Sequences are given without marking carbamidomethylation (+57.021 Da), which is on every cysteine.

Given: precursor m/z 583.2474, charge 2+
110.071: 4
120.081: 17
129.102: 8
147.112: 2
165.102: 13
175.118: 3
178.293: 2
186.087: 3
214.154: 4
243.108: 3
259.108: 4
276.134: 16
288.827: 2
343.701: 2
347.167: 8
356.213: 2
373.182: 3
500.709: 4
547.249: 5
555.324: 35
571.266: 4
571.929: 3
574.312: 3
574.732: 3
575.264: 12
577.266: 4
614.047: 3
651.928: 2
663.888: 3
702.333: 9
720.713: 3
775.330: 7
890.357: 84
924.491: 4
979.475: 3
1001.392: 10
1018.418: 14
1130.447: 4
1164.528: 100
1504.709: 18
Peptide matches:
- FQDNNAEGDR (99%)
PTMs: none
Formula: C46H68N16O20
Theoretical neutral mass: 1164.4796 Da
Mass error: +0.6 ppm
Share of listed intensity explained: 41%
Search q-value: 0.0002
Protein: MKIAA0225 protein (Nup205, Q6ZQG1)
Ions assigned: y1 = 175.118 | y3 = 347.167 | y5 = 547.249 | y7 = 775.330 | y8 = 890.357 | y9 = 1018.418 | b2 = 276.134 | y9-NH3 = 1001.392 | y9-H2O^2+ = 500.709 | b2-NH3 = 259.108 | precursor-NH3^2+ = 574.732 | int. NA = 186.087 | immonium F = 120.081

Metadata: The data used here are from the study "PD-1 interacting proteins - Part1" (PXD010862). The material is from Mus musculus. Sample details: material: CD4+ effector T cells; extract: Strep-Tactin affinity purification of PD-1 complexes. The peptides result from digestion with trypsin. The data come from Orbitrap Fusion Lumos. The peak lists were processed by MaxQuant, which moves fragments of known charge to their 1+ m/z.